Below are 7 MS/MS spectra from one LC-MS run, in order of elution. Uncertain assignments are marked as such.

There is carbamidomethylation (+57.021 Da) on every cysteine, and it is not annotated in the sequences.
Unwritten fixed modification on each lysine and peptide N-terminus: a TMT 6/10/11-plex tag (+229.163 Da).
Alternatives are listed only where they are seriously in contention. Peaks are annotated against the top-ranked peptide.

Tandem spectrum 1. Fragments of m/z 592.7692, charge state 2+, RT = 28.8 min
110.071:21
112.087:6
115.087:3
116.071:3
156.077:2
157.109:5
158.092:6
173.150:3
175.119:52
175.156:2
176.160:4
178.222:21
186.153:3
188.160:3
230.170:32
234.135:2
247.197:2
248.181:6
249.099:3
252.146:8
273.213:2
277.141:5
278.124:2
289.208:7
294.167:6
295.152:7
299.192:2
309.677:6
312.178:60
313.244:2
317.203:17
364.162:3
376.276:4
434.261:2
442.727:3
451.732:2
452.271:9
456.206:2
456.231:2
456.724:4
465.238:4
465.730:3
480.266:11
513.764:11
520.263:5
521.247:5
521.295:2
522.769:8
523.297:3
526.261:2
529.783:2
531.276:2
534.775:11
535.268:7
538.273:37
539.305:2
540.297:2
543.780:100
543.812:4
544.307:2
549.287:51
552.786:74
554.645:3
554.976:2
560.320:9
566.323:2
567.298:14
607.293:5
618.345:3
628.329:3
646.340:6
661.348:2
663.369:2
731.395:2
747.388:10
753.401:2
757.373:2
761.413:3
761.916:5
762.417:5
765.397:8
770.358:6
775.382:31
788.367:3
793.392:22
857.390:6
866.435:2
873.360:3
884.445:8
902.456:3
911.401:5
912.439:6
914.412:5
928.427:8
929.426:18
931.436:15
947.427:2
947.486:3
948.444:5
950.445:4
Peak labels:
| m/z | ion |
|---|---|
| 175.12 | y1 |
| 312.18 | y2 |
| 538.27 | y4 |
| 317.20 | b1 |
| 480.27 | b2 |
| 873.36 | b5 |
| 157.11 | y1-H2O |
| 158.09 | y1-NH3 |
| 294.17 | y2-H2O |
| 295.15 | y2-NH3 |
| 520.26 | y4-H2O |
| 521.25 | y4-NH3 |
| 607.29 | y5-H3PO4 |
| 770.36 | y6-H3PO4 |
| 549.29 | b3-H3PO4 |
| 646.34 | b4-H3PO4 |
| 775.38 | b5-H3PO4 |
| 912.44 | b6-H3PO4 |
| 456.72 | b6-H3PO4 2+ |
| 289.21 | a1 |
| 452.27 | a2 |
| 543.78 | precursor-H3PO4 2+ |
| 364.16 | internal PEH |
| 110.07 | imm(H) |
| 112.09 | imm(R-NH3) |
| 230.17 | tag ion |
Candidate: SYS[Phospho]PEHR, probability 0.99
Monoisotopic mass: 1183.5226 Da
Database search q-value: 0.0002
From protein: Elongin-A (Eloa, Q8CB77)

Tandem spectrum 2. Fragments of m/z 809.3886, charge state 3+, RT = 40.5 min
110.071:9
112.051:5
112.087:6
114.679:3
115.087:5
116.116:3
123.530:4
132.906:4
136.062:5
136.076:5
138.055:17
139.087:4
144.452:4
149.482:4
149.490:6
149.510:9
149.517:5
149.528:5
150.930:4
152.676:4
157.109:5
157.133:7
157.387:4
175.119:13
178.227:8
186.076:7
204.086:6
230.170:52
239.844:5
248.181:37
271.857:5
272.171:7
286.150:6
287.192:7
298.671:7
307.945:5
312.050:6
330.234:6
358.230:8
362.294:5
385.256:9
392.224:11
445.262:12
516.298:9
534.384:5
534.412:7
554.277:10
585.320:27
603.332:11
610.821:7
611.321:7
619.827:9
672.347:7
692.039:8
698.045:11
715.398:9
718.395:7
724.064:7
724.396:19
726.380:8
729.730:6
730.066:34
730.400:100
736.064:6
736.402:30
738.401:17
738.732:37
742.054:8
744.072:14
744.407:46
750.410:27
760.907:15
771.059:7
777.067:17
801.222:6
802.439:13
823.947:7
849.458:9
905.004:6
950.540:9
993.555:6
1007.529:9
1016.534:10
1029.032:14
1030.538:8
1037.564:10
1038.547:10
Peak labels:
| m/z | ion |
|---|---|
| 175.12 | y1 |
| 385.26 | y3 |
| 287.19 | b1 |
| 358.23 | b2 |
| 445.26 | b3 |
| 516.30 | b4 |
| 157.11 | y1-H2O |
| 585.32 | b5-H3PO4 |
| 619.83 | b11-H3PO4 2+ |
| 330.23 | a2 |
| 112.09 | imm(R-NH3) |
| 230.17 | tag ion |
Candidate: GASAS[Phospho]PQGRQSPSPS[Phospho]TRPIR, probability 0.30; alternatively GASAS[Phospho]PQGRQS[Phospho]PSPSTRPIR, probability 0.20; alternatively GASAS[Phospho]PQGRQSPS[Phospho]PSTRPIR, probability 0.20; alternatively GASAS[Phospho]PQGRQSPSPST[Phospho]RPIR, probability 0.15

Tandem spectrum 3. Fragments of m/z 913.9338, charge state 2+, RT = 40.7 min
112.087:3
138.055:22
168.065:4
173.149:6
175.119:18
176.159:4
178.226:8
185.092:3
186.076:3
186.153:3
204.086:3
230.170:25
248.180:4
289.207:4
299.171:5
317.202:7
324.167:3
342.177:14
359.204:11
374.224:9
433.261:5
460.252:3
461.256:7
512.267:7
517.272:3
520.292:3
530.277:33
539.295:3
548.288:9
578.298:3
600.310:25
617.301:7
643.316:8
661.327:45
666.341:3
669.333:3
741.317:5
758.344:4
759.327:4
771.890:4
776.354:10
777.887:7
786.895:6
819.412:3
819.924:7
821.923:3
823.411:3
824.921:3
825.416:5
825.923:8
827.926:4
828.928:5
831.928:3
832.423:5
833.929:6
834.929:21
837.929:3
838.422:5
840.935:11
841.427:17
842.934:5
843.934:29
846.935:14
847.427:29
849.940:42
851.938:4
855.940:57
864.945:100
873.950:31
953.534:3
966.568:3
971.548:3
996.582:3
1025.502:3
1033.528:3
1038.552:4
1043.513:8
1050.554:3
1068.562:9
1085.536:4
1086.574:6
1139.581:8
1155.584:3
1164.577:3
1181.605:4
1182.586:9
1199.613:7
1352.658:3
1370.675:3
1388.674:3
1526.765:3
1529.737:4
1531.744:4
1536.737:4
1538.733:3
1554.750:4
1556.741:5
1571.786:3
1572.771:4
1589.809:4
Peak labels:
| m/z | ion |
|---|---|
| 175.12 | y1 |
| 359.20 | y3 |
| 460.25 | y4 |
| 517.27 | y5 |
| 661.33 | y7 |
| 776.35 | y8 |
| 1199.61 | y12 |
| 600.31 | y12 2+ |
| 317.20 | b1 |
| 374.22 | b2 |
| 461.26 | b3 |
| 342.18 | y3-NH3 |
| 643.32 | y7-H2O |
| 758.34 | y8-H2O |
| 759.33 | y8-NH3 |
| 1085.54 | y11-NH3 |
| 1181.61 | y12-H2O |
| 1182.59 | y12-NH3 |
| 530.28 | b4-H3PO4 |
| 953.53 | b8-H3PO4 |
| 1068.56 | b9-H3PO4 |
| 1370.68 | b13-H3PO4 |
| 777.89 | b15-H3PO4 2+ |
| 289.21 | a1 |
| 433.26 | a3 |
| 864.95 | precursor-H3PO4 2+ |
| 539.30 | internal PGLRD |
| 112.09 | imm(R-NH3) |
| 230.17 | tag ion |
Candidate: SGSS[Phospho]PGLRDGSGTPSR, probability 0.99
Monoisotopic mass: 1825.8523 Da
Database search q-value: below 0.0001
From protein: Serine/arginine repetitive matrix protein 2 (Srrm2, Q8BTI8)

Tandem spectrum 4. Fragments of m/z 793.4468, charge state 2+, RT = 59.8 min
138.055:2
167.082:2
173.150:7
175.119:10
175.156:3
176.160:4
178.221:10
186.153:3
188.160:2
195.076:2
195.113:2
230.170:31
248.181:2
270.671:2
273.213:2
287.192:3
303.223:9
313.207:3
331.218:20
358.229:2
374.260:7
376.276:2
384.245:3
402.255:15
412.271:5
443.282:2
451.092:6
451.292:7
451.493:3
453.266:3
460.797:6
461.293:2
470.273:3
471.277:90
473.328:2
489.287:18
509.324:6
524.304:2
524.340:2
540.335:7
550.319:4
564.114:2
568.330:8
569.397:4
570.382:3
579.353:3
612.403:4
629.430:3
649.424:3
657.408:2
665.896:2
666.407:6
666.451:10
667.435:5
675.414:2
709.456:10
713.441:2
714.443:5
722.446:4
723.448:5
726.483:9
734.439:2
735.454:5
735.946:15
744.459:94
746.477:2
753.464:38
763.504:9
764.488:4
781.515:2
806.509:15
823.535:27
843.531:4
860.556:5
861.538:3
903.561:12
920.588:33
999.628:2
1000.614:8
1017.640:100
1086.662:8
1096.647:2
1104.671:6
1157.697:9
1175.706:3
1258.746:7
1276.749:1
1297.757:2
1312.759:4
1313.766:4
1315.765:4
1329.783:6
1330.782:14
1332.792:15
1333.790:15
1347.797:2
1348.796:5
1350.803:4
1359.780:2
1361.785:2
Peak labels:
| m/z | ion |
|---|---|
| 175.12 | y1 |
| 629.43 | y3 |
| 726.48 | y4 |
| 823.54 | y5 |
| 412.27 | y5 2+ |
| 920.59 | y6 |
| 460.80 | y6 2+ |
| 1017.64 | y7 |
| 509.32 | y7 2+ |
| 331.22 | b1 |
| 402.26 | b2 |
| 612.40 | y3-NH3 |
| 709.46 | y4-NH3 |
| 806.51 | y5-NH3 |
| 903.56 | y6-NH3 |
| 1000.61 | y7-NH3 |
| 1086.66 | y8-H3PO4 |
| 1157.70 | y9-H3PO4 |
| 579.35 | y9-H3PO4 2+ |
| 384.25 | b2-H2O |
| 471.28 | b3-H3PO4 |
| 568.33 | b4-H3PO4 |
| 657.41 | b9-H3PO4 2+ |
| 303.22 | a1 |
| 374.26 | a2 |
| 744.46 | precursor-H3PO4 2+ |
| 195.11 | internal PP |
| 649.42 | internal PPPK |
| 746.48 | internal PPPPK |
| 843.53 | internal PPPPPK |
| 230.17 | tag ion |
Candidate: TAS[Phospho]PPPPPKR, probability 0.99
Monoisotopic mass: 1584.8795 Da
From protein: Serine/arginine repetitive matrix protein 1 (Srrm1, Q52KI8)

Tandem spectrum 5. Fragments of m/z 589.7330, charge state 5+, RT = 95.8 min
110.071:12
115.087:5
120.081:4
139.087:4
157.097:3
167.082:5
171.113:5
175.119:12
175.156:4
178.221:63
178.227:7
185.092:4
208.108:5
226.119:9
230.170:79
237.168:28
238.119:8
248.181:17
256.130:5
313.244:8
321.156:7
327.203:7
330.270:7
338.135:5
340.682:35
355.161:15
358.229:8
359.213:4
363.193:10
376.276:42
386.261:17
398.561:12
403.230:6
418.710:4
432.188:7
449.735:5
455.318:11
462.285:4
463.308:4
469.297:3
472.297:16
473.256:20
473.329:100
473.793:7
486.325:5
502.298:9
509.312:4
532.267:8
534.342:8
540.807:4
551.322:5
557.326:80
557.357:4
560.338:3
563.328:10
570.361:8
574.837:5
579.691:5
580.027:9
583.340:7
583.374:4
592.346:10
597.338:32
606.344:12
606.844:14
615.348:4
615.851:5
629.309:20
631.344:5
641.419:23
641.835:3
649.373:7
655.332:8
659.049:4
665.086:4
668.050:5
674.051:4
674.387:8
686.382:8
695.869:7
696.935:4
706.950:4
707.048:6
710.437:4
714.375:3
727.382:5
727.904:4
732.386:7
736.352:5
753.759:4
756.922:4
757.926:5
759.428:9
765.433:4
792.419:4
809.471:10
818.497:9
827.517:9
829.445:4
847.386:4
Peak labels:
| m/z | ion |
|---|---|
| 376.28 | y1 |
| 473.33 | y2 |
| 237.17 | y2 2+ |
| 827.52 | y6 |
| 641.42 | y8 2+ |
| 818.50 | y11 2+ |
| 665.09 | y12 3+ |
| 358.23 | b1 |
| 473.26 | b2 |
| 655.33 | b7 2+ |
| 455.32 | y2-H2O |
| 696.94 | y9-H2O 2+ |
| 629.31 | b4-H3PO4 |
| 606.34 | b7-H3PO4 2+ |
| 238.12 | internal PTG-H2O |
| 256.13 | internal PTG |
| 355.16 | internal PQE |
| 583.37 | internal PQK |
| 710.44 | internal PKPTG |
| 809.47 | internal PQEPK |
| 230.17 | tag ion |
| 606.84 | b7-H3PO4 2+ iso1 |
Candidate: QDSS[Phospho]PQKPQEPKPTGVPK, probability 0.75; alternatively QDS[Phospho]SPQKPQEPKPTGVPK, probability 0.20

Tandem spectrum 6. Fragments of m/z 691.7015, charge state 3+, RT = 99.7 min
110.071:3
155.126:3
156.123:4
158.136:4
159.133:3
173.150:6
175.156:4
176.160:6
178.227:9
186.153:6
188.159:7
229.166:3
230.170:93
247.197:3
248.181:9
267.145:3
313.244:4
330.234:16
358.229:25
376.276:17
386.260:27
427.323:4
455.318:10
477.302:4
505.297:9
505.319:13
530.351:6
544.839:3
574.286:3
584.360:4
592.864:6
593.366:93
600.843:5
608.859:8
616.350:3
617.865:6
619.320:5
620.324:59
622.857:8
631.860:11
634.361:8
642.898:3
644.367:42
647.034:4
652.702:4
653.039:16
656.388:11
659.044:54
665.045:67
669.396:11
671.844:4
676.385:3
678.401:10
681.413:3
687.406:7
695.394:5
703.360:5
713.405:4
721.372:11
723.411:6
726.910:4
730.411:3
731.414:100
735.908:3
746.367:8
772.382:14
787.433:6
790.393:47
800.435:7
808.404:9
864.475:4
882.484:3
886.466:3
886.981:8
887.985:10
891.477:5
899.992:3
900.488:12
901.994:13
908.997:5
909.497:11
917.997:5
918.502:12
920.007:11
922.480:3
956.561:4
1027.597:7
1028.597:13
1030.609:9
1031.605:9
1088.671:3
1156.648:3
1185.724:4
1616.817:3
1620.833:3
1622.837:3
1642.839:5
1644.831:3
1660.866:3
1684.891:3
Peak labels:
| m/z | ion |
|---|---|
| 376.28 | y1 |
| 505.32 | y2 |
| 634.36 | y3 |
| 731.41 | y4 |
| 1088.67 | y5 |
| 544.84 | y5 2+ |
| 1185.72 | y6 |
| 593.37 | y6 2+ |
| 358.23 | b1 |
| 505.30 | b2 |
| 620.32 | b3 |
| 721.37 | b4 |
| 671.84 | b7 2+ |
| 616.35 | y3-H2O |
| 713.41 | y4-H2O |
| 584.36 | y6-H2O 2+ |
| 678.40 | y8-H3PO4 2+ |
| 703.36 | b4-H2O |
| 790.39 | b5-H3PO4 |
| 622.86 | b7-H3PO4 2+ |
| 735.91 | b9-H3PO4 2+ |
| 330.23 | a1 |
| 477.30 | a2 |
| 659.04 | precursor-H3PO4 3+ |
| 427.32 | internal PK-CO |
| 455.32 | internal PK |
| 681.41 | internal PKPE |
| 230.17 | tag ion |
Candidate: QFDTS[Phospho]PKPEEK, probability 0.99
Monoisotopic mass: 2072.0800 Da
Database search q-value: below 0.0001
From protein: BCLAF1 and THRAP3 family member 3 (Bclaf3, A2AG58)

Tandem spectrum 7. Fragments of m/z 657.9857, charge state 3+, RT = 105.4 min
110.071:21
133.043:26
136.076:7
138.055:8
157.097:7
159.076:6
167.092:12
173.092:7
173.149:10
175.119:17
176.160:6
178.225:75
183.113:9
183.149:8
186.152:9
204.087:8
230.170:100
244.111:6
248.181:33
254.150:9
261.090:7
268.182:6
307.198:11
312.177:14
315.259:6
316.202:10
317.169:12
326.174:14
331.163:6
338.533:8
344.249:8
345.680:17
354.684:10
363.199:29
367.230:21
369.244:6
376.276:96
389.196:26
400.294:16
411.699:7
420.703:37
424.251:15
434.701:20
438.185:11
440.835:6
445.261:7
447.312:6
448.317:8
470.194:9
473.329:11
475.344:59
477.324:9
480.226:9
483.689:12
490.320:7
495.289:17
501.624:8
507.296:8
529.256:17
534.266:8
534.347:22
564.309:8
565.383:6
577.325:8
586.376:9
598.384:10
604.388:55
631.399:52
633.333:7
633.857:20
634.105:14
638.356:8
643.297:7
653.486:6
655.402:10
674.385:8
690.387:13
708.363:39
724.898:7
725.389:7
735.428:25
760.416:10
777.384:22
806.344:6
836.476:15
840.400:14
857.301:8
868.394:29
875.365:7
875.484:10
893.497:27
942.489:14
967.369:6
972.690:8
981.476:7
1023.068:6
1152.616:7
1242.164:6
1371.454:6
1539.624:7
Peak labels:
| m/z | ion |
|---|---|
| 376.28 | y1 |
| 475.34 | y2 |
| 604.39 | y3 |
| 735.43 | y4 |
| 836.48 | y5 |
| 893.50 | y6 |
| 367.23 | b1 |
| 424.25 | b2 |
| 495.29 | b3 |
| 806.34 | b6 |
| 483.69 | b7 2+ |
| 586.38 | y3-H2O |
| 875.48 | y6-H2O |
| 564.31 | b4-H3PO4 |
| 326.17 | b5-H3PO4 2+ |
| 708.36 | b6-H3PO4 |
| 354.68 | b6-H3PO4 2+ |
| 868.39 | b7-H3PO4 |
| 434.70 | b7-H3PO4 2+ |
| 981.48 | b8-H3PO4 |
| 110.07 | imm(H) |
| 133.04 | imm(C(cam)) |
| 230.17 | tag ion |
Candidate: HGAS[Phospho]SGCLGTMEVK, probability 0.50; alternatively HGASS[Phospho]GCLGTMEVK, probability 0.45
From protein: Partitioning defective 6 homolog beta (Pard6b, Q9JK83)

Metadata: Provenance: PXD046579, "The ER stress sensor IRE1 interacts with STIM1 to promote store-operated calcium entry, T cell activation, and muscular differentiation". Sample from Mus musculus. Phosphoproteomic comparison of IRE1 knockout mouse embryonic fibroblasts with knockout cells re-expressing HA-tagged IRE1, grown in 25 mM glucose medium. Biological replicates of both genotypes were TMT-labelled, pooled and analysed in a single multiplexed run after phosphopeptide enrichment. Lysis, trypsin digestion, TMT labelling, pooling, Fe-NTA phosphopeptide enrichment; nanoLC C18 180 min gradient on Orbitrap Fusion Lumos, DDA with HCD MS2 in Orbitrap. Recorded for this sample: strain: mouse embryonic fibroblasts; material: cells; medium: 25 mM glucose medium; extract: Fe-NTA phosphopeptide enrichment; mixed genotypes: IRE1 knockout and IRE1 knockout with IRE1-HA re-expression. The peptides result from digestion with trypsin. The peptide ions were fragmented by HCD; the mass spectrometer was Orbitrap Fusion Lumos.